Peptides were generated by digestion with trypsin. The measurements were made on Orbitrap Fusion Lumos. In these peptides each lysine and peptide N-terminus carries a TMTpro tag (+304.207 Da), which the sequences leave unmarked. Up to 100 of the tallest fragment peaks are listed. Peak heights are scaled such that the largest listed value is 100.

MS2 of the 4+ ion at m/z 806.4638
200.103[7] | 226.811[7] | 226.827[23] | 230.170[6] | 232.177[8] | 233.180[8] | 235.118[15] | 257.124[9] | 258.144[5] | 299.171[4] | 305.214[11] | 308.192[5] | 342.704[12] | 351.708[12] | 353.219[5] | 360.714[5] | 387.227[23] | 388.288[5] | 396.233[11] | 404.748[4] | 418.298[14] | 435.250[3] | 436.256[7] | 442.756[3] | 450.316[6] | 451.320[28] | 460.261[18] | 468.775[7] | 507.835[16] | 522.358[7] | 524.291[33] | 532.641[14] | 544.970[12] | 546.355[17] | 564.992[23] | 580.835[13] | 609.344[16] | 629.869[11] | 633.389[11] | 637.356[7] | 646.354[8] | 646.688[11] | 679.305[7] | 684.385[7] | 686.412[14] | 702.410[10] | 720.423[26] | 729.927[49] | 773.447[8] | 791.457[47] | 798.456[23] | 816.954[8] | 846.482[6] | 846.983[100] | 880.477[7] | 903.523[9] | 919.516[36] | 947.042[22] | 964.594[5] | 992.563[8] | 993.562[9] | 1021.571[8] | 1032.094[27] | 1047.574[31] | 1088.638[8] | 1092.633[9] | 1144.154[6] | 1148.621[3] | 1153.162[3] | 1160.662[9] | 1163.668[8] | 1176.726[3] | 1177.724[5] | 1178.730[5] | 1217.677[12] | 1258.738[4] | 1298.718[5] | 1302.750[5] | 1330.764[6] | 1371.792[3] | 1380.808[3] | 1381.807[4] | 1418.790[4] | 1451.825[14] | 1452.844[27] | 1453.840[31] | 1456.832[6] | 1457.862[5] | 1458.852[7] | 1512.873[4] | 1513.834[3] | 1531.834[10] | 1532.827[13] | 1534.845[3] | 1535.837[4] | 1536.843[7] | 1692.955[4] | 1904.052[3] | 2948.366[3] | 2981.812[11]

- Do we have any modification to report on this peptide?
  None.

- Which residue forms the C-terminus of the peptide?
  Lysine [K].

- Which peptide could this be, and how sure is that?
  1) LQSSAQQIGISLPHSLEDMKK: 99%

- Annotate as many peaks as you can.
  200.10 = internal AQ, 235.12 = internal PH, 257.12 = internal QQ, 258.14 = internal GIS, 299.17 = internal QIG, 305.21 = whole tag, 418.30 = b1, 451.32 = y1, 507.84 = y3++, 532.64 = y8+++, 546.36 = b2, 564.99 = y9+++, 629.87 = y5++, 633.39 = b3, 679.31 = internal PHSLED, 686.41 = y6++, 702.41 = b4-H2O, 720.42 = b4, 729.93 = y7++, 773.45 = b5-H2O, 791.46 = b5, 798.46 = y8++, 846.98 = y9++, 903.52 = y10++, 919.52 = b6, 947.04 = y11++, 1032.09 = y13++, 1047.57 = b7, 1088.64 = y14++, 1144.15 = y15-NH3++, 1160.66 = b8, 1217.68 = b9, 1258.74 = y5, 1330.76 = b10, 1458.85 = y7, 1512.87 = b12-H2O, 1692.96 = y9